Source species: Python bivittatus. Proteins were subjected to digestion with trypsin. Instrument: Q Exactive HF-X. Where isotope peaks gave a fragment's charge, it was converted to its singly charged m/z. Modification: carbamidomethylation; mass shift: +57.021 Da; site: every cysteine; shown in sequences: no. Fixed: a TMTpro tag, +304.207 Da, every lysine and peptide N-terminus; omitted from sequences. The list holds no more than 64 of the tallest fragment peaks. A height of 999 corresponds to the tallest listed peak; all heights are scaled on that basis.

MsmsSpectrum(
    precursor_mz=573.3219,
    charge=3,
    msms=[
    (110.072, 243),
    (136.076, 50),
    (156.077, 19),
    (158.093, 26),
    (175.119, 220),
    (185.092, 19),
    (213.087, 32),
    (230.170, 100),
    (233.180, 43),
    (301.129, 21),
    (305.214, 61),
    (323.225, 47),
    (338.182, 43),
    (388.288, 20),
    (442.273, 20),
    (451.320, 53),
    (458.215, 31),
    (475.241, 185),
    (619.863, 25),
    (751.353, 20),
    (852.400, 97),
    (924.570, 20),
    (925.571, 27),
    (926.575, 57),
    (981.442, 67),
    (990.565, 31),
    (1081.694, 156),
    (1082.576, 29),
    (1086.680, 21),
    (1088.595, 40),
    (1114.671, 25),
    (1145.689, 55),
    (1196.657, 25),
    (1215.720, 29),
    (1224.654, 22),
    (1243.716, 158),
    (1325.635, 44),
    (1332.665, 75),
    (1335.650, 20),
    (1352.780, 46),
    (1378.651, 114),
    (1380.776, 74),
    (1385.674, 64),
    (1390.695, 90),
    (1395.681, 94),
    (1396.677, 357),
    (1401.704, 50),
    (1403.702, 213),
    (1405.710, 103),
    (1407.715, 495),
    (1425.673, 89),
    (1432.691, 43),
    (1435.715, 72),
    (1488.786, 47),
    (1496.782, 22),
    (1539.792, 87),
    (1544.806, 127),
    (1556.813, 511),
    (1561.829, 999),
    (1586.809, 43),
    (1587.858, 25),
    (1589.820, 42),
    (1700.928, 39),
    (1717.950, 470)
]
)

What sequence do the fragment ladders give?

The precursor's neutral mass is 1716.944 Da, given m/z 573.3219 and charge 3+.

y ions read from the C-terminal end; the starting point is water plus a proton (19.018):
y1 175.119: +156.101 = R
y2 338.182: +163.063 = Y
y3 475.241: +137.059 = H
y5 751.353: +276.112 = a gap that could be E + F
y6 852.400: +101.047 = T
y7 981.442: +129.042 = E
Step from the last y ion to MH+: 736.51 = K(+304.21) with the terminal +304.21

b series, read from the N-terminus, starting from a proton (1.007):
b 1114.671: +1113.664 = an unread stretch
b 1243.716: +129.045 = E
b 1380.776: +137.060 = H
From: last b ion; to: whole peptide (MH+ - H2O); difference: 319.16 = a gap that could be R + Y

From b 1114.671, y 751.353 and the neutral mass: 147.07 = F

The peptide matched here is KETFEHYR; its mass is calculated as 1716.944 Da.

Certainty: secure
Annotation: 175.119 -> y1; 338.182 -> y2; 475.241 -> y3; 751.353 -> y5; 852.400 -> y6; 981.442 -> y7; 1114.671 -> b4; 1243.716 -> b5; 1380.776 -> b6; 158.093 -> y1-NH3; 458.215 -> y3-NH3; 1086.680 -> a4; 1215.720 -> a5; 1352.780 -> a6; 1717.950 -> precursor; 110.072 -> immonium H; 136.076 -> immonium Y; 305.214 -> intact tag